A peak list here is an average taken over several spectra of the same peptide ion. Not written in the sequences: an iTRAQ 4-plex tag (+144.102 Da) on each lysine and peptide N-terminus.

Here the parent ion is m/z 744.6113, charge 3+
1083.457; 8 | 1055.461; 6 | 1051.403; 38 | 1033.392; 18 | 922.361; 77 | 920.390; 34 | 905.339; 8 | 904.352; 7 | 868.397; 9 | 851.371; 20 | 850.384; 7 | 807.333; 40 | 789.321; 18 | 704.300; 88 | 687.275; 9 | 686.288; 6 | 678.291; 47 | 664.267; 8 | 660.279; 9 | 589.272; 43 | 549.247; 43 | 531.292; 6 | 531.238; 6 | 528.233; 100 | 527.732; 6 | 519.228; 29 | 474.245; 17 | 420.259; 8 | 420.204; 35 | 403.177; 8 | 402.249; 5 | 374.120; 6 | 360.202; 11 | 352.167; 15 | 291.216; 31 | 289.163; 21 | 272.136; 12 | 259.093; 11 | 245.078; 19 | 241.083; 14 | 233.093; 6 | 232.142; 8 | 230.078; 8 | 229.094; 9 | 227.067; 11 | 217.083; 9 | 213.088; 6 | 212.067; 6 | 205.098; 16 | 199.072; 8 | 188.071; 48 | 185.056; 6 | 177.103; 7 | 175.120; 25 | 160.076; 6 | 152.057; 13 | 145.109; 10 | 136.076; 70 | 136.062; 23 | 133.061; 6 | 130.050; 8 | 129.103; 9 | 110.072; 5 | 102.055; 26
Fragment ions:
- y1 +R, 175.120
- y2 +N, 289.163
- y3 +M, 420.204
- y4 +E, 549.247
- y5 +E, 678.291
- y6 +E, 807.333
- y7 +D, 922.361
- y8 +E, 1051.403
- b1 +S, 232.142
- b2 +Q, 360.202
- b3 +N, 474.245
- b4 +D, 589.272
- b5 +D, 704.300
- b6 +F, 851.371
- y2-NH3, 272.136
- y3-NH3, 403.177
- y4-H2O, 531.238
- y5-H2O, 660.279
- y6-H2O, 789.321
- y7-H2O, 904.352
- y7-NH3, 905.339
- y8-H2O, 1033.392
- b5-H2O, 686.288
- b5-NH3, 687.275
- b7-H3PO4, 920.390
- b8-H3PO4, 1083.457
- int. ED-CO, 217.083
- int. ED-H2O, 227.067
- int. ND, 230.078
- int. EE-H2O, 241.083
- int. ED, 245.078
- int. EE, 259.093
- int. EDE, 374.120
- imm(E), 102.055
- imm(Y), 136.076
- intact tag, 145.109
Putative IDs:
1) SQNDDFS(+79.97)YEDEEEMNR	near certain, 99%
Modifications: phosphorylation on S7; Formula: C84[13C]3H127N23[15N]O41PS; Backbone bonds with an ion: 14 of 15; Stretches of unproven order: S7-Y8

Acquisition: Taxonomy: Plasmodium falciparum. Which fragmentation method? HCD.